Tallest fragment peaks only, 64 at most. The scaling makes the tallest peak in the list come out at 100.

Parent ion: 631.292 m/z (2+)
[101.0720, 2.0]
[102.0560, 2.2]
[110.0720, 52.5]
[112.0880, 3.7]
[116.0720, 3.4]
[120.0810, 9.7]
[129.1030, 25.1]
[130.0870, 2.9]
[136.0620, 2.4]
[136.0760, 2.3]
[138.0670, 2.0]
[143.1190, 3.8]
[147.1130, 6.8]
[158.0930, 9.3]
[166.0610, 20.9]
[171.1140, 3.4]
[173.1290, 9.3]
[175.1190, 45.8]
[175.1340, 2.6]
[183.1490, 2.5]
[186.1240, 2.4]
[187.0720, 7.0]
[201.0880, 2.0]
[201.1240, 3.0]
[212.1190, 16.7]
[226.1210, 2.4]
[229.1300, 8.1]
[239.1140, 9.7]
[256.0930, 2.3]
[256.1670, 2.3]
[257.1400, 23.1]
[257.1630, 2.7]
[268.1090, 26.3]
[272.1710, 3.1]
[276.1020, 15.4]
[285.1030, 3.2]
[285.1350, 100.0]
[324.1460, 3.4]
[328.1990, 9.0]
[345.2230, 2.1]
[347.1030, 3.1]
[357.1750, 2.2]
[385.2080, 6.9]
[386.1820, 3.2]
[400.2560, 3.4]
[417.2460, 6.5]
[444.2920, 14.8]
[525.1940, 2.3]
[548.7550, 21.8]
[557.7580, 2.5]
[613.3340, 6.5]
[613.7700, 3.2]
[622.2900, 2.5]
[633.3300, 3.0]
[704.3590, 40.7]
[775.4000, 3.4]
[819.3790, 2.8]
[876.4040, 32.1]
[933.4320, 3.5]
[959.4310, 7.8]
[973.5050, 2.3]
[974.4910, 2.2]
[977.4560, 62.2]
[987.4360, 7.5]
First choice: FHTGDGTEIER
Estimated confidence: firm
Monoisotopic mass: 1260.5735 Da
Protein match: Amino acid permease NAAP1 (pmg, Q1K4N1)
Protein positions: 117-127
Ion assignments:
immonium E	102.0560
immonium H	110.0720
immonium R-NH3	112.0880
immonium F	120.0810
y1-NH3	158.0930
y1	175.1190
int(HT)	239.1140
a2	257.1400
b2	285.1350
b3	386.1820
y3	417.2460
y10-H2O^2	548.7550
y10^2	557.7580
p-H2O^2	622.2900
y6	704.3590
y7	819.3790
y8	876.4040
y9-H2O	959.4310
y9	977.4560

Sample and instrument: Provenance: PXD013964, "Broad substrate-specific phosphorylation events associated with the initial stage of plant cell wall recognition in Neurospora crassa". The biological material was derived from Neurospora crassa. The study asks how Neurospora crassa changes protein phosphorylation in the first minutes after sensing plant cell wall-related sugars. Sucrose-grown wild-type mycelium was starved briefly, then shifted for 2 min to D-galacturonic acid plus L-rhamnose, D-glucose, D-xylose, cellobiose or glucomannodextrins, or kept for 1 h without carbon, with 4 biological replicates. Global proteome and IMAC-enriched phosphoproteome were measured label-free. The digesting enzyme was trypsin. Acquired on Q Exactive.